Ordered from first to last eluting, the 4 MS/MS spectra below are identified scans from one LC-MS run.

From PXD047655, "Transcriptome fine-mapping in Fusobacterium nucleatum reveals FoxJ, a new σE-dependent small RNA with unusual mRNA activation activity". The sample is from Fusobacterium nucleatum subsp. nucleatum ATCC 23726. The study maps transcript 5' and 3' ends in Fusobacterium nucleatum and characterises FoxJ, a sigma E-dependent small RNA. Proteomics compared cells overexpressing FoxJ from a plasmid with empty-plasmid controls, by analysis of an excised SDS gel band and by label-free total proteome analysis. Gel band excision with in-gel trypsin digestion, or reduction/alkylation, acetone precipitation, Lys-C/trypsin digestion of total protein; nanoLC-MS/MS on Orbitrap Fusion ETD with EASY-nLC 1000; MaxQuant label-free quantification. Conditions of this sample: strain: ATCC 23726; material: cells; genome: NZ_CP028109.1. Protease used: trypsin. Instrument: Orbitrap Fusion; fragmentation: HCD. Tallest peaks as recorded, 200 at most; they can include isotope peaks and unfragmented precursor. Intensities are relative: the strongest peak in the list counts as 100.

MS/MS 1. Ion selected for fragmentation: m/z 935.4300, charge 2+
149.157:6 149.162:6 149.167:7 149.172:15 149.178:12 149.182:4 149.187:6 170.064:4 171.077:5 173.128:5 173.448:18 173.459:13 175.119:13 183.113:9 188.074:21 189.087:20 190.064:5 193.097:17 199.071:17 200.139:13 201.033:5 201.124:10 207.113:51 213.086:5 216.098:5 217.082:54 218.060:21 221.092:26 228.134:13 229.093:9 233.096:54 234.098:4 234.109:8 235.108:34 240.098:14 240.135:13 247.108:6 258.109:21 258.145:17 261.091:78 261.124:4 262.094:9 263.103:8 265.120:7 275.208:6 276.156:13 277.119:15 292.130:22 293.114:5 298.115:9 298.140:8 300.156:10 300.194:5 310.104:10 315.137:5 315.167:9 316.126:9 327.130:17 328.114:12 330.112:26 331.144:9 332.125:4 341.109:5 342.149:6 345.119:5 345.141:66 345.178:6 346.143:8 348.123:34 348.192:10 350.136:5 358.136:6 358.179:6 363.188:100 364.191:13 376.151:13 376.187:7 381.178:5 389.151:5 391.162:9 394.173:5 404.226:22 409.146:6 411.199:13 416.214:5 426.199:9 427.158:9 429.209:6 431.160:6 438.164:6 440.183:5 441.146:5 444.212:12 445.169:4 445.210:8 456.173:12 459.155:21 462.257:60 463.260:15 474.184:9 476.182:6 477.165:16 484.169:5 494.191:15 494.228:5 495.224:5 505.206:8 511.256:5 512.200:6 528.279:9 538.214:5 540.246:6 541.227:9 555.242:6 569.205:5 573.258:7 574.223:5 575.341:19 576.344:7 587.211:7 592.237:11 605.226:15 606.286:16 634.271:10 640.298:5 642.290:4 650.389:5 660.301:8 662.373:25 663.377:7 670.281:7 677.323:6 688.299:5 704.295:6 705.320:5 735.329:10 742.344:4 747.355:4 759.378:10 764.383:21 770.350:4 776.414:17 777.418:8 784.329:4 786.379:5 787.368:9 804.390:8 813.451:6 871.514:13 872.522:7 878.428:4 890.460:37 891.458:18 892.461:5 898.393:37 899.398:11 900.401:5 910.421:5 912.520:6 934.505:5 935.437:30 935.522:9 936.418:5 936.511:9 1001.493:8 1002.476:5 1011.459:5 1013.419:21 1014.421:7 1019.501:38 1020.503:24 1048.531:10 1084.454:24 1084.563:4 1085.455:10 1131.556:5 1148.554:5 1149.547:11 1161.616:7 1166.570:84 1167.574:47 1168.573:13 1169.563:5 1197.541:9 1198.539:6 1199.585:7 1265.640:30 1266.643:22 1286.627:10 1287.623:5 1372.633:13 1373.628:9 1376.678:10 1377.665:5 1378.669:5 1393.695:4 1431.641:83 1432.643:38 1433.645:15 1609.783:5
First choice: MESEQVFENNSLVSEK 99%
Assigned peaks:
y2: 276.156
y3: 363.188
y4: 462.257
y5: 575.341
y6: 662.373
y7: 776.414
y8: 890.460
y9: 1019.501
y10: 1166.570
y11: 1265.640
y12: 1393.695
y14: 1609.783
b2: 261.091
b3: 348.123
b4: 477.165
b5: 605.226
b6: 704.295
y2-H2O: 258.145
y3-H2O: 345.178
y9-H2O: 1001.493
y9-NH3: 1002.476
y10-H2O: 1148.554
y10-NH3: 1149.547
y12-NH3: 1376.678
b3-H2O: 330.112
b4-H2O: 459.155
b5-H2O: 587.211
a2: 233.096
p^2+: 935.437
internal NNS-H2O: 298.115
internal SLV: 300.194
internal NSL: 315.167
internal NNS: 316.126
internal SEQ-H2O: 327.130
internal SEQ: 345.141
internal ENN: 358.136
internal VFE-H2O: 358.179
internal VFE: 376.187
internal FEN: 391.162
internal NNSL: 429.209
internal SEQV: 444.212
internal ENNS: 445.169
internal ESEQ: 474.184
internal FENN: 505.206
a2 isotope: 234.098
b2 isotope: 262.094
internal SEQ isotope: 346.143
y3 isotope: 364.191
y4 isotope: 463.260
y5 isotope: 576.344
y6 isotope: 663.377
y7 isotope: 777.418
y8 isotope: 891.458
y8 2nd isotope: 892.461
y9 isotope: 1020.503
y10 isotope: 1167.574
y10 2nd isotope: 1168.573
y11 isotope: 1266.643

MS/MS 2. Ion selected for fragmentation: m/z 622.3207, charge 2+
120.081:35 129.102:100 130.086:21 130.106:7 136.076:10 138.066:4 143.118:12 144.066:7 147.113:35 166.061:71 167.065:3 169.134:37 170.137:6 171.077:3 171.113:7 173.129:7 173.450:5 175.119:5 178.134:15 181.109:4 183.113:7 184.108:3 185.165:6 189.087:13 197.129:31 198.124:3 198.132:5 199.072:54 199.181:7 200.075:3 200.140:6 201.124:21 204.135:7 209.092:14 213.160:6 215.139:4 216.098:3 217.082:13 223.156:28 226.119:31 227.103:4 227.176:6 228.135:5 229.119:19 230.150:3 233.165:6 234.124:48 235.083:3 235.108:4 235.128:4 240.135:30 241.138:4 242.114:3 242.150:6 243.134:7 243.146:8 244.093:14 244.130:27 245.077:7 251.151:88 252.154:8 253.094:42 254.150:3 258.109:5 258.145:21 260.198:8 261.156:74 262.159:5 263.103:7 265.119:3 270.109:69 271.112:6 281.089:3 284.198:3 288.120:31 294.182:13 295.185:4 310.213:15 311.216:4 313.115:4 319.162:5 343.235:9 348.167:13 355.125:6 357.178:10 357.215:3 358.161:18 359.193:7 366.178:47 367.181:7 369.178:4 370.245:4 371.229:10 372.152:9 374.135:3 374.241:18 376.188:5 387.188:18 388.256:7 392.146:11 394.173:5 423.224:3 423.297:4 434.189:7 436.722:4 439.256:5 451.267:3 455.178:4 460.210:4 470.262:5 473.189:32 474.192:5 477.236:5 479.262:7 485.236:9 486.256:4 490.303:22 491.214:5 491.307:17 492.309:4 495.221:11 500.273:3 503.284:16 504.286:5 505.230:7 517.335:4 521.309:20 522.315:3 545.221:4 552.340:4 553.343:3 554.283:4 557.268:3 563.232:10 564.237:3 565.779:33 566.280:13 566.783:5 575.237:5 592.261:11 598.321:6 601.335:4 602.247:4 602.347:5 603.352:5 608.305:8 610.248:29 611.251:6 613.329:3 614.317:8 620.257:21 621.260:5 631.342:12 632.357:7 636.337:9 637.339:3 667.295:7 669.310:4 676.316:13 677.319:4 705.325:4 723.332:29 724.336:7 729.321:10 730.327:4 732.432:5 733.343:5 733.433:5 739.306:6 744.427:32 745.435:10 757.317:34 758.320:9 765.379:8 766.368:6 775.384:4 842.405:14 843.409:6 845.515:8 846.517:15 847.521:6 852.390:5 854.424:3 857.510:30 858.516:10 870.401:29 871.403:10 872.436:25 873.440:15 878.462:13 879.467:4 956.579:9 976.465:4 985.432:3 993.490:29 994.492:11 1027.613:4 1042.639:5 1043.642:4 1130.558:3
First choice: IHDLEDFINK 99%
Assigned peaks:
y1: 147.113
y2: 261.156
y3: 374.241
y4: 521.309
y5: 636.337
y6: 765.379
y7: 878.462
y8: 993.490
y9: 1130.558
y9^2+: 565.779
b2: 251.151
b3: 366.178
b4: 479.262
b5: 608.305
b6: 723.332
b7: 870.401
y1-H2O: 129.102
y1-NH3: 130.086
y2-H2O: 243.146
y2-NH3: 244.130
y3-NH3: 357.215
y8-NH3: 976.465
y9-NH3^2+: 557.268
b3-H2O: 348.167
b6-H2O: 705.325
b7-H2O: 852.390
a2: 223.156
a4: 451.267
a7: 842.405
internal DLE: 358.161
internal EDF-H2O: 374.135
internal DFI: 376.188
internal EDF: 392.146
internal DLED: 473.189
internal HDLE: 495.221
internal LEDF: 505.230
imm. F: 120.081
y1-H2O isotope: 130.106
b2 isotope: 252.154
y2 isotope: 262.159
b3 isotope: 367.181
internal DLED isotope: 474.192
y4 isotope: 522.315
y9^2+ isotope: 566.280
y9^2+ 2nd isotope: 566.783
y5 isotope: 637.339
b6 isotope: 724.336
a7 isotope: 843.409
b7 isotope: 871.403
y7 isotope: 879.467
y8 isotope: 994.492
Further peaks fit a co-eluting peptide: DTAVILQDQLK/2 at m/z 622.35, with b2 217.082, y2 260.198, b3 288.120, b4 387.188, y3 388.256, b5 500.273, y4 503.284, y5 631.342, y6 744.427, y7 857.510, y8 956.579, y9 1027.613

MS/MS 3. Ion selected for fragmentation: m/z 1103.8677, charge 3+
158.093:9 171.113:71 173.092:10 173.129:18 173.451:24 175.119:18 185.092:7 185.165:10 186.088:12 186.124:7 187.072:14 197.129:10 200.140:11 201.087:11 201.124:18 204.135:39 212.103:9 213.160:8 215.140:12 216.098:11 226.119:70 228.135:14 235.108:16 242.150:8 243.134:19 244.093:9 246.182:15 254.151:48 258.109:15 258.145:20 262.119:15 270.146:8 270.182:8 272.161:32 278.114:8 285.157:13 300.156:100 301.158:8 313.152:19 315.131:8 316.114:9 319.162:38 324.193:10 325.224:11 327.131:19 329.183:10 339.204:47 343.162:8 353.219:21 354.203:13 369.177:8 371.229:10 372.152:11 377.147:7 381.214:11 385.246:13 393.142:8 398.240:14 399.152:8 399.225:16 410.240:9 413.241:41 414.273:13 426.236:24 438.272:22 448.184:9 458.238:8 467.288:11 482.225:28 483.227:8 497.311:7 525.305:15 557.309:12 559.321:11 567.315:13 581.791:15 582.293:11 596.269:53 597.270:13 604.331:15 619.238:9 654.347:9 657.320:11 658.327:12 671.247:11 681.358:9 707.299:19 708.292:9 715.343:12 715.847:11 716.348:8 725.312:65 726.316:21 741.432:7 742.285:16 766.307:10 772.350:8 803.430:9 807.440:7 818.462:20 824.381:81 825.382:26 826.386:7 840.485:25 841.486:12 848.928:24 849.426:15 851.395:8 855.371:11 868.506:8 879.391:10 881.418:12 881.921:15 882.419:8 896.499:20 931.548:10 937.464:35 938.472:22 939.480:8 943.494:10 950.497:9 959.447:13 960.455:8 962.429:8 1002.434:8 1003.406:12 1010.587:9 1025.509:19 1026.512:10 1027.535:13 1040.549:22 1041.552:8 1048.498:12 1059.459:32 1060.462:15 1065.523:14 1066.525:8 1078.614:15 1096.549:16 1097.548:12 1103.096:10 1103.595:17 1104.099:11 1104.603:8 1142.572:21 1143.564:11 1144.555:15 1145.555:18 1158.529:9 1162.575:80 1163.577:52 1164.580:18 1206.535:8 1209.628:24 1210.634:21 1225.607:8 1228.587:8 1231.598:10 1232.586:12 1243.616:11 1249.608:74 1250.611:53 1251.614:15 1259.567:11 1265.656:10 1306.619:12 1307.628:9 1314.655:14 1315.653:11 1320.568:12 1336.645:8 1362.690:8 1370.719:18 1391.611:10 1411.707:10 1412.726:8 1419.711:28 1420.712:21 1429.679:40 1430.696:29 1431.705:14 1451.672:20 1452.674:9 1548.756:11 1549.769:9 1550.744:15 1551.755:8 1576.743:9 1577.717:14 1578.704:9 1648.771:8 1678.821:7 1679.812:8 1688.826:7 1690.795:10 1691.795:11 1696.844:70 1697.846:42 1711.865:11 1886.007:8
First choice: VATVGFIAHMDTADFNAEGISPQIVENYDGK 99%
Assigned peaks:
y2: 204.135
y3: 319.162
y4: 482.225
y5: 596.269
y6: 725.312
y7: 824.381
y8: 937.464
y9: 1065.523
y10: 1162.575
y10^2+: 581.791
y11: 1249.608
y12: 1362.690
y13: 1419.711
y14: 1548.756
b2: 171.113
b3: 272.161
b4: 371.229
b9: 896.499
b10: 1027.535
b11: 1142.572
b12: 1243.616
b13: 1314.655
b14: 1429.679
b14^2+: 715.343
b15: 1576.743
b16: 1690.795
b17^2+: 881.418
y2-H2O: 186.124
y6-H2O: 707.299
y6-NH3: 708.292
y9-NH3: 1048.498
y10-H2O: 1144.555
y10-NH3: 1145.555
y11-H2O: 1231.598
y11-NH3: 1232.586
b3-H2O: 254.151
b4-H2O: 353.219
b5-H2O: 410.240
b6-H2O: 557.309
b8-H2O: 741.432
b12-H2O: 1225.607
a9: 868.506
internal NA-CO: 158.093
internal AT: 173.092
internal TV-CO: 173.129
internal SP: 185.092
internal IV-CO: 185.165
internal NA: 186.088
internal AD: 187.072
internal AE: 201.087
internal TV: 201.124
internal IV: 213.160
internal EN-CO: 216.098
internal PQ: 226.119
internal QI: 242.150
internal EN: 244.093
internal AEG: 258.109
internal TVG: 258.145
internal FN: 262.119
internal NY: 278.114
internal EGI: 300.156
internal SPQ: 313.152
internal NAE: 315.131
internal ATVG: 329.183
internal PQI: 339.204
internal VEN: 343.162
internal NAEG: 372.152
internal DFN: 377.147
internal NYD: 393.142
internal ISPQ: 426.236
internal PQIV: 438.272
internal ADFN: 448.184
internal PQIVE: 567.315
internal PQIVEN: 681.358
internal EGI isotope: 301.158
y4 isotope: 483.227
y10^2+ isotope: 582.293
y5 isotope: 597.270
b14^2+ isotope: 715.847
b14^2+ 2nd isotope: 716.348
y6 isotope: 726.316
y7 isotope: 825.382
y7 2nd isotope: 826.386
b17^2+ isotope: 881.921
b17^2+ 2nd isotope: 882.419
y8 isotope: 938.472
y8 2nd isotope: 939.480
y9 isotope: 1066.525
y10 isotope: 1163.577
y10 2nd isotope: 1164.580
y11 isotope: 1250.611
y11 2nd isotope: 1251.614
b13 isotope: 1315.653
y13 isotope: 1420.712
y14 isotope: 1549.769
b16 isotope: 1691.795

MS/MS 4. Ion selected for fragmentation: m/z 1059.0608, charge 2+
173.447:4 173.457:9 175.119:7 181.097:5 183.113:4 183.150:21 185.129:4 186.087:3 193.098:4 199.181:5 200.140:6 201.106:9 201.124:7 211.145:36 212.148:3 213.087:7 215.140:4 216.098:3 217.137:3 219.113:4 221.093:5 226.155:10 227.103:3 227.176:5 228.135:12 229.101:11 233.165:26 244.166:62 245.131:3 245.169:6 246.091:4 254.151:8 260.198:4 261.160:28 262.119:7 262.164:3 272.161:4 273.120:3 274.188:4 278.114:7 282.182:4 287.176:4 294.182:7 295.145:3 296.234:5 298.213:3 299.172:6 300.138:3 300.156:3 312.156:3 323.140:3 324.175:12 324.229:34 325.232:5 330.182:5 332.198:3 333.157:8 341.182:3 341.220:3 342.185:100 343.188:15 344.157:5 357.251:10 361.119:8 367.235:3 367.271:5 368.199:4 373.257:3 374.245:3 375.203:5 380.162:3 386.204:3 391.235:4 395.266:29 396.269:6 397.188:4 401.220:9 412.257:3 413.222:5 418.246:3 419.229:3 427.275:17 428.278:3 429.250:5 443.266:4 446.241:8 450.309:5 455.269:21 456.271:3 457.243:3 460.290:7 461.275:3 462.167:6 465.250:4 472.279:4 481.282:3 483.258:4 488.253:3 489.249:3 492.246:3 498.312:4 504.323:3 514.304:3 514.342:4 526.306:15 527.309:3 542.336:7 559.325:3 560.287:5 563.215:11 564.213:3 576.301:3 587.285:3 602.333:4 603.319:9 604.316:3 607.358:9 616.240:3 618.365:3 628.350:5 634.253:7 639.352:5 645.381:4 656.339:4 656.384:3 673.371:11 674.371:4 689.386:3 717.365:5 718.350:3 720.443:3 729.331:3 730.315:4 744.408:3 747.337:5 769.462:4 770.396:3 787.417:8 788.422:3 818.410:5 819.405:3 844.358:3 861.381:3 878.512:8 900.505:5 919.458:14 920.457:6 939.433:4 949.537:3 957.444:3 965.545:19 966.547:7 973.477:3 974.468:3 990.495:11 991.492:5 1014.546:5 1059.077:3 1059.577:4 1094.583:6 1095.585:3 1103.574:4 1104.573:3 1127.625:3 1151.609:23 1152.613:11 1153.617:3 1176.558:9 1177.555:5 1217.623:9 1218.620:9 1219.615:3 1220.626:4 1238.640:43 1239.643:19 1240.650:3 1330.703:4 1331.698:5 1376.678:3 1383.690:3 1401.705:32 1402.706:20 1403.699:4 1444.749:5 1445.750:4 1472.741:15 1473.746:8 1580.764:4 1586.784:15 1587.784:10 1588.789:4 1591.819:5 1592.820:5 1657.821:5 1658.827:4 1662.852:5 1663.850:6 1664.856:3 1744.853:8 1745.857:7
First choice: MPLIAFNINLATTNMDIPK 99%
Assigned peaks:
y2: 244.166
y3: 357.251
y4: 472.279
y5: 603.319
y6: 717.365
y7: 818.410
y8: 919.458
y9: 990.495
y10: 1103.574
y11: 1217.623
y12: 1330.703
y13: 1444.749
y14: 1591.819
y15: 1662.852
b2: 229.101
b3: 342.185
b4: 455.269
b5: 526.306
b6: 673.371
b7: 787.417
b8: 900.505
b9: 1014.546
b10: 1127.625
y2-H2O: 226.155
y9-NH3: 973.477
b3-H2O: 324.175
b7-NH3: 770.396
a2: 201.106
a4: 427.275
a5: 498.312
a6: 645.381
internal LIA: 298.213
internal NLA: 299.172
internal PLI: 324.229
internal IAF: 332.198
internal AFN: 333.157
internal INL: 341.220
internal NMD: 361.119
internal FNI: 375.203
internal PLIA: 395.266
internal INLA: 412.257
internal IAFN: 446.241
internal TNMD: 462.167
internal FNIN: 489.249
internal PLIAF: 542.336
y2 isotope: 245.169
internal PLI isotope: 325.232
b3 isotope: 343.188
internal PLIA isotope: 396.269
a4 isotope: 428.278
b4 isotope: 456.271
b5 isotope: 527.309
b6 isotope: 674.371
b7 isotope: 788.422
y8 isotope: 920.457
y9 isotope: 991.492
y10 isotope: 1104.573
y11 isotope: 1218.620
y11 2nd isotope: 1219.615
y11 3rd isotope: 1220.626
y12 isotope: 1331.698
y13 isotope: 1445.750
y14 isotope: 1592.820
y15 isotope: 1663.850
y15 2nd isotope: 1664.856